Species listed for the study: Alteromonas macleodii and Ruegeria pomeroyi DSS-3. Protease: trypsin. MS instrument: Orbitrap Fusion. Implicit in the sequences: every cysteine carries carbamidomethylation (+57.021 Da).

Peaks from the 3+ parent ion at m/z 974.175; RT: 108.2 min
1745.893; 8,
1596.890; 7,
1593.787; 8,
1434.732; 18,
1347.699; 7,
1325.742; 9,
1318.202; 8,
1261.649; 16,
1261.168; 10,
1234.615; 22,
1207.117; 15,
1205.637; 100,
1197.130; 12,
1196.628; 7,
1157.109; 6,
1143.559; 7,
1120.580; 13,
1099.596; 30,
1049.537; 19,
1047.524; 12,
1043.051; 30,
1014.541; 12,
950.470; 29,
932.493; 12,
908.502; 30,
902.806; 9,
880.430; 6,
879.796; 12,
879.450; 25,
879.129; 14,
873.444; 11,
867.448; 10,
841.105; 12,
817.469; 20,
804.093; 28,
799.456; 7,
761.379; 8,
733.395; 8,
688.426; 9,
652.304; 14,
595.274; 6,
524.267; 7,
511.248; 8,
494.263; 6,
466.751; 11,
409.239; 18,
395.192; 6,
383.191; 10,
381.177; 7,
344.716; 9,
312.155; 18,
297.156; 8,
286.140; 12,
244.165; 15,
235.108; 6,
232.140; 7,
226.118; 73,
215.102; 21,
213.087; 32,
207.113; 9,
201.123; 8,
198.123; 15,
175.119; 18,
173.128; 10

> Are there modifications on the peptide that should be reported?
No, none to report.

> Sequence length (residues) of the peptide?
A total of 26 residues.

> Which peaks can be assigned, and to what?
y1 +R (175.119), y5 (688.426), y5^2+ (344.716), y6 +E (817.469), y6^2+ (409.239), y7 +D (932.493), y7^2+ (466.751), y8 +D (1047.524), y8^2+ (524.267), y15^2+ (908.502), y17^2+ +PD (1014.541), y18^2+ +G (1043.051), y19^2+ +I (1099.596), y20^2+ +D (1157.109), y21^2+ +P (1205.637), y23^2+ +PQ (1318.202), y23^3+ (879.129), y24^3+ +A (902.806), b2 +VD (215.102), b3 +A (286.140), b4 +P (383.191), b5 +Q (511.248), y6-18 (799.456), y21-18^2+ (1196.628), y21-17^2+ (1197.130), internal PQ-28 (198.123), internal PD (213.087), internal PQ (226.118), internal APQ (297.156), internal PDIGPD (595.274)

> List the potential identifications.
VDAPQPDIGPDKSLLLVDDDEPFLRR 0.99
Probably co-isolated: TVPDVSLNAVANLGYAEGR (2+), giving b2 (201.123), y2 (232.140), y6 (652.304), y9 (950.470), y10 (1049.537), y11 (1120.580), y12 (1234.615), y13 (1347.699), y14 (1434.732), y17 (1745.893)